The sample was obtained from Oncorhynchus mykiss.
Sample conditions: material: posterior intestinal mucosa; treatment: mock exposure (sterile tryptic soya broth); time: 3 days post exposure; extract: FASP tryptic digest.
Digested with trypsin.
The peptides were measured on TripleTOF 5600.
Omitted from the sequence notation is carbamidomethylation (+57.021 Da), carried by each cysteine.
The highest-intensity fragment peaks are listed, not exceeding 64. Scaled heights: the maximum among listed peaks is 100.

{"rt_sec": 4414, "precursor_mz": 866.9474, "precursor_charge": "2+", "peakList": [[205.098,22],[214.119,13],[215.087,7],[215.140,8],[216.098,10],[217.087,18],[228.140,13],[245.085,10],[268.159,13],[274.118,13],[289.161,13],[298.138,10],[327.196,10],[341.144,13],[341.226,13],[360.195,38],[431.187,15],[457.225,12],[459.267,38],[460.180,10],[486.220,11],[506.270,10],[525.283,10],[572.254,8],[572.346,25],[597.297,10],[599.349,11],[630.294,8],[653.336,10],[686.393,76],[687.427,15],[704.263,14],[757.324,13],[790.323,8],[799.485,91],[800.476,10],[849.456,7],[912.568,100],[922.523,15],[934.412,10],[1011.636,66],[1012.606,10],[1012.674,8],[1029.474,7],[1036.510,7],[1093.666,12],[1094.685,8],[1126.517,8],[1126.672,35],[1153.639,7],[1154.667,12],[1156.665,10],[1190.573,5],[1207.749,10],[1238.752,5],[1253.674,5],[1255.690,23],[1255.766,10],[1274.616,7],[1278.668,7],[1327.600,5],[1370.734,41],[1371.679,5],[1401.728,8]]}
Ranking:
* GFGTDEDVIINIVANR (confident, 99%)
Modifications: none; Elemental formula: C75H121N21O26; Theoretical neutral mass: 1731.8792 Da; Mass error: +0.6 ppm; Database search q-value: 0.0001; Residues the ladder does not order: G1-F2, G3-T4, N15-R16
Peak annotations:
- 205.098: b2
- 289.161: y2
- 360.195: y3
- 457.225: EDVI internal
- 459.267: y4
- 460.180: b5-H2O
- 572.346: y5
- 686.393: y6
- 704.263: b7-H2O
- 799.485: y7
- 912.568: y8
- 934.412: b9
- 1011.636: y9
- 1029.474: b10-H2O
- 1126.672: y10
- 1255.690: y11
- 1274.616: b12
- 1370.734: y12